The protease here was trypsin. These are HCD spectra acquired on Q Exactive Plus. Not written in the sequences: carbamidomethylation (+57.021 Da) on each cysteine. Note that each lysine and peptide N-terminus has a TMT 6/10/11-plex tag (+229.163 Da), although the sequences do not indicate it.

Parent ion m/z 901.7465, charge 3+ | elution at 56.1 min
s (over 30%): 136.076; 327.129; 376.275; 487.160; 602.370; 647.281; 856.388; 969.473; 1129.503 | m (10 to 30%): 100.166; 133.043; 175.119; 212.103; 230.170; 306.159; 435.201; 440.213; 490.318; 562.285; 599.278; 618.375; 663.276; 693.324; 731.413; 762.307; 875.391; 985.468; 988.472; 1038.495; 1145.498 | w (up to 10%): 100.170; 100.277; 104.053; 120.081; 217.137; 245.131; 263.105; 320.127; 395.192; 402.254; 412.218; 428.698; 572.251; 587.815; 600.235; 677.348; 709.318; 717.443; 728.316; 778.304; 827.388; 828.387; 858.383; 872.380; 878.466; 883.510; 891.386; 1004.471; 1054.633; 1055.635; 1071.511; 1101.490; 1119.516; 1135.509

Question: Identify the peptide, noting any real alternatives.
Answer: TACMYICPNDLM[Oxidation]ILDPDEMR, probability 99%

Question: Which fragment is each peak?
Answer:
Imm-M 104.053
Imm-C(cam) 133.043
Imm-Y 136.076
y1 175.119
int PN 212.103
intact tag 230.170
y2 306.159
int PND 327.129
b2 402.254
y3 435.201
int PNDL 440.213
int CPND 487.160
b3 562.285
y5 647.281
b4 693.324
y6 762.307
b5 856.388
y7 875.391
b6 969.473
y8 988.472
y9-CH4SO 1071.511
b7 1129.503
y9 1135.509

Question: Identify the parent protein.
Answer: Adenylyl-sulfate reductase subunit beta (aprB, A0A6P1ZM66), residues 19 to 38.

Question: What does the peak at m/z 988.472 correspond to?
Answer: That peak, m/z 988.472, is y8: the last 8 residues (ILDPDEMR), charge 1+.

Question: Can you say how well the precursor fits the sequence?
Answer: The mass error is +3.4 ppm, as the calculated m/z is 901.7435.